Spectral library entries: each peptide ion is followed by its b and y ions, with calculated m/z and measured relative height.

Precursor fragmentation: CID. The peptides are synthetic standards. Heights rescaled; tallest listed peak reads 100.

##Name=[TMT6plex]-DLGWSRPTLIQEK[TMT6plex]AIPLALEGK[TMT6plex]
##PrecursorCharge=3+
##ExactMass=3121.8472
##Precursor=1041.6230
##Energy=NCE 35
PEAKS
345.197: 4 b(1)
376.276: 10 y(1)
433.297: 15 y(2)
458.281: 1 b(2)
472.761: 1 b(6)(2+)
515.303: 3 b(3)
562.340: 7 y(3)
675.424: 8 y(4)
701.382: 3 b(4)
746.461: 11 y(5)
748.925: 1 b(11)(2+)
749.492: 10 y(10)(2+)
788.414: 1 b(5)
813.446: 7 b(12)(2+)
859.545: 4 y(6)
878.043: 4 y(12)(2+)
934.585: 3 y(13)(2+)
944.515: 6 b(6)
956.598: 100 y(7)
992.075: 25 b(13)(2+)
1027.594: 25 b(14)(2+)
1069.682: 22 y(8)
1084.136: 83 b(15)(2+)
1090.177: 7 y(16)(2+)
1132.662: 4 b(16)(2+)
1140.719: 8 y(9)
1142.616: 1 b(8)
1189.204: 11 b(17)(2+)
1211.744: 4 y(18)(2+)
1224.723: 11 b(18)(2+)
1255.700: 3 b(9)
1281.265: 4 b(19)(2+)
1304.783: 3 y(19)(2+)
1333.294: 3 y(20)(2+)
1345.786: 21 b(20)(2+)
1368.784: 3 b(10)
1374.297: 3 b(21)(2+)
1389.836: 8 y(21)(2+)
1496.842: 3 b(11)
1497.977: 4 y(10)
1625.885: 6 b(12)
1627.019: 6 y(11)

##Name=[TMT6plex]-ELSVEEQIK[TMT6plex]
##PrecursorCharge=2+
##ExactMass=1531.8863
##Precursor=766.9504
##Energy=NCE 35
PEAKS
359.213: 70 b(1)
376.276: 90 y(1)
472.297: 48 b(2)
489.360: 42 y(2)
531.306: 5 y(7)(2+)
559.329: 59 b(3)
617.418: 55 y(3)
658.397: 41 b(4)
746.461: 73 y(4)
787.440: 68 b(5)
875.504: 78 y(5)
916.482: 74 b(6)
974.572: 43 y(6)
1044.541: 84 b(7)
1061.604: 100 y(7)
1157.625: 80 b(8)
1174.688: 85 y(8)

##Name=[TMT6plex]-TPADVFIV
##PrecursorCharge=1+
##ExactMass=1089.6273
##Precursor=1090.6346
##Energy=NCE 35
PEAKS
331.218: 5 b(1)
499.308: 4 b(3)
614.335: 82 b(4)
713.403: 41 b(5)
760.424: 13 y(7)
860.472: 76 b(6)
973.556: 100 b(7)

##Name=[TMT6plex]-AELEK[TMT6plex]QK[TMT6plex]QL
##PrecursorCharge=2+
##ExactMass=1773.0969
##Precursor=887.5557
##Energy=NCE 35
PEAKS
301.207: 5 b(1)
373.242: 1 y(4)(2+)
430.250: 15 b(2)
515.321: 3 b(5)(2+)
543.334: 10 b(3)
551.871: 16 y(5)(2+)
579.350: 2 b(6)(2+)
616.392: 10 y(6)(2+)
617.418: 18 y(3)
672.377: 29 b(4)
672.934: 32 y(7)(2+)
737.456: 14 y(8)(2+)
745.477: 15 y(4)
757.979: 61 b(7)(2+)
822.008: 100 b(8)(2+)
1029.635: 10 b(5)
1102.735: 24 y(5)
1157.693: 14 b(6)
1231.777: 10 y(6)
1344.861: 12 y(7)
1473.904: 8 y(8)

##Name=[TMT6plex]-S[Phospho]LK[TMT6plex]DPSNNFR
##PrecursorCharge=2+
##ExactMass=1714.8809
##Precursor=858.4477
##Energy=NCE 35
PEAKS
660.367: 2 y(9)(2+)
734.358: 100 y(6)
771.392: 1 b(9)(2+)
867.510: 1 b(3)
982.537: 38 b(4)
1319.727: 2 y(9)

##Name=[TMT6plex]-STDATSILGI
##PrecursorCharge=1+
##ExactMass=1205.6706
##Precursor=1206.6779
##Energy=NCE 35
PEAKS
418.250: 1 b(2)
533.277: 27 b(3)
604.314: 8 b(4)
705.362: 14 b(5)
792.394: 33 b(6)
905.478: 57 b(7)
1018.562: 100 b(8)
1075.583: 41 b(9)

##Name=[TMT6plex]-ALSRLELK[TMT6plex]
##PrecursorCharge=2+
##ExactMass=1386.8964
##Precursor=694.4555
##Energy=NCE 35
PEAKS
301.207: 18 b(1)
329.216: 2 b(4)(2+)
376.276: 57 y(1)
414.291: 13 b(2)
444.297: 3 y(5)(2+)
450.279: 16 b(6)(2+)
487.813: 6 y(6)(2+)
489.360: 96 y(2)
501.323: 7 b(3)
506.821: 9 b(7)(2+)
544.355: 5 y(7)(2+)
618.402: 22 y(3)
657.424: 36 b(4)
731.486: 45 y(4)
770.509: 12 b(5)
887.588: 7 y(5)
899.551: 100 b(6)
974.620: 15 y(6)
1012.635: 44 b(7)
1087.704: 15 y(7)

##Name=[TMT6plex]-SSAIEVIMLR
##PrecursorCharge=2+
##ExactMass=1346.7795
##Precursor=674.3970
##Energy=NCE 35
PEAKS
288.203: 5 y(2)
317.202: 17 b(1)
404.234: 16 b(2)
419.243: 8 y(3)
472.784: 2 y(8)(2+)
475.271: 31 b(3)
516.299: 2 y(9)(2+)
532.328: 8 y(4)
588.355: 30 b(4)
631.396: 74 y(5)
717.398: 100 b(5)
760.439: 22 y(6)
816.466: 83 b(6)
873.523: 23 y(7)
929.551: 68 b(7)
944.560: 21 y(8)
1031.592: 33 y(9)
1060.591: 41 b(8)
1173.675: 22 b(9)

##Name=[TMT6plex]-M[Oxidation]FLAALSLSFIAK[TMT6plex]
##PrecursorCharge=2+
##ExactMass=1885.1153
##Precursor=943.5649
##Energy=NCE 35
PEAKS
376.276: 91 y(1)
377.206: 34 b(1)
447.313: 79 y(2)
454.294: 4 y(6)(2+)
524.274: 28 b(2)
554.352: 20 y(8)(2+)
560.397: 56 y(3)
589.871: 9 y(9)(2+)
625.390: 7 y(10)(2+)
637.358: 38 b(3)
681.932: 5 y(11)(2+)
707.465: 98 y(4)
708.395: 89 b(4)
755.466: 3 y(12)(2+)
779.432: 65 b(5)
794.497: 93 y(5)
892.516: 66 b(6)
907.581: 59 y(6)
979.548: 50 b(7)
994.613: 100 y(7)
1092.632: 6 b(8)
1107.698: 51 y(8)
1178.735: 38 y(9)
1179.665: 50 b(9)
1249.772: 54 y(10)
1326.733: 16 b(10)
1362.856: 33 y(11)
1439.817: 26 b(11)
1509.924: 32 y(12)
1510.854: 72 b(12)

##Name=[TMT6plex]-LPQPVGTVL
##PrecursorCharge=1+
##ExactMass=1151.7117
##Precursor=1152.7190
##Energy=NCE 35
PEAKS
343.254: 9 b(1)
440.307: 3 b(2)
568.366: 48 b(3)
585.361: 52 y(6)
665.418: 4 b(4)
764.487: 42 b(5)
810.472: 100 y(8)
821.508: 14 b(6)
922.556: 43 b(7)
1021.624: 71 b(8)

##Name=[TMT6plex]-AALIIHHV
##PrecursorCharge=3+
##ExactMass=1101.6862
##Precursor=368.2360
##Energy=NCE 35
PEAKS
118.086: 2 y(1)
196.606: 2 y(3)(2+)
253.148: 34 y(4)(2+)
255.145: 16 y(2)
301.207: 5 b(1)
309.690: 24 y(5)(2+)
372.244: 10 b(2)
392.204: 35 y(3)
424.781: 7 b(6)(2+)
485.328: 100 b(3)
493.311: 31 b(7)(2+)
505.288: 74 y(4)
598.413: 40 b(4)
618.372: 11 y(5)
711.497: 2 b(5)
848.556: 2 b(6)

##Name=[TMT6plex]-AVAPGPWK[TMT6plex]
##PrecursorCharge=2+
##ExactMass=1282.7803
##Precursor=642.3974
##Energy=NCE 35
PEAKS
301.207: 21 b(1)
376.276: 9 y(1)
400.276: 40 b(2)
407.245: 3 y(5)(2+)
442.763: 1 y(6)(2+)
471.313: 68 b(3)
562.355: 3 y(2)
568.366: 2 b(4)
625.387: 8 b(5)
659.408: 12 y(3)
716.429: 11 y(4)
813.482: 100 y(5)
884.519: 27 y(6)
908.519: 4 b(7)
983.588: 11 y(7)